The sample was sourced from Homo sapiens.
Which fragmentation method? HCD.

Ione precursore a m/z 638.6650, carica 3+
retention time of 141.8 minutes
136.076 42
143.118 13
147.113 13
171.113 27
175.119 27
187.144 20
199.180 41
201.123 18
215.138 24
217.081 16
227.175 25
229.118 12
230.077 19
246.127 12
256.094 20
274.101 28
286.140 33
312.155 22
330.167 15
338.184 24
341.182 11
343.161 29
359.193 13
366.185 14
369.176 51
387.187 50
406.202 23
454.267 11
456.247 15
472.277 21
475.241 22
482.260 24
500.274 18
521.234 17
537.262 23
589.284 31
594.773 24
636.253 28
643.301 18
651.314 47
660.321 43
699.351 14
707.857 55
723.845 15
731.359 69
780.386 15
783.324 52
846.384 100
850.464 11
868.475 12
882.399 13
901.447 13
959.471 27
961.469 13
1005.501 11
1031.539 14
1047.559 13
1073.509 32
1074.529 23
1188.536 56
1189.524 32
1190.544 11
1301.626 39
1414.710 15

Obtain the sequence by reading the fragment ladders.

The precursor ion at m/z 638.6650 carries charge 3+, so its neutral mass is 1912.973 Da.

With water plus a proton (19.018) as the starting point, the y ladder from the C-terminus reads:
y1 175.119: +156.101 = R
y2 338.184: +163.065 = Y
y3 475.241: +137.057 = H
y4 589.284: +114.043 = N
y5 660.321: +71.037 = A
y6 731.359: +71.038 = A
y7 846.384: +115.025 = D
y8 959.471: +113.087 = L/I
y9 1073.509: +114.038 = N
y10 1188.536: +115.027 = D
y11 1301.626: +113.090 = L/I
y12 1414.710: +113.084 = L/I
Interval from the last y ion to the full peptide (MH+): 499.27 = an unassigned stretch

The b series goes from the N-terminus, and its starting value is a proton (1.007):
b2 171.113: +170.106 = a gap that could be A + V, or G + L/I
b3 286.140: +115.027 = D
b4 387.187: +101.047 = T
b5 500.274: +113.087 = L/I

That gives <170.106>DTLLLDNLDAANHYR; these steps do not settle the rest. L stands for leucine or isoleucine, which have the same mass.

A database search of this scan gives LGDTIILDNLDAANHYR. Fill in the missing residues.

170.106 = LG (calculated 170.106)
Peptide mass: 1912.964 Da (calculated).

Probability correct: 99%
Labelled peaks: y1 (175.119) | y2 (338.184) | y3 (475.241) | y4 (589.284) | y5 (660.321) | y6 (731.359) | y6 2+ (366.185) | y7 (846.384) | y8 (959.471) | y9 (1073.509) | y9 2+ (537.262) | y10 (1188.536) | y10 2+ (594.773) | y11 (1301.626) | y11 2+ (651.314) | y12 (1414.710) | y12 2+ (707.857) | b2 (171.113) | b3 (286.140) | b4 (387.187) | b5 (500.274) | y5-NH3 (643.301) | y12-NH3 2+ (699.351) | b4-H2O (369.176) | b5-H2O (482.260) | b15-NH3 2+ (780.386) | a2 (143.118) | a4 (359.193) | a5 (472.277) | internal-TI-CO (187.144) | internal-II-CO (199.180) | internal-LD-CO (201.123) | internal-TI (215.138) | internal-DT (217.081) | internal-II (227.175) | internal-LD (229.118) | internal-DN (230.077) | internal-GDT-H2O (256.094) | internal-GDT (274.101) | internal-DTI-H2O (312.155) | internal-DTI (330.167) | internal-LDN (343.161) | internal-ILDN (456.247) | immonium Y (136.076)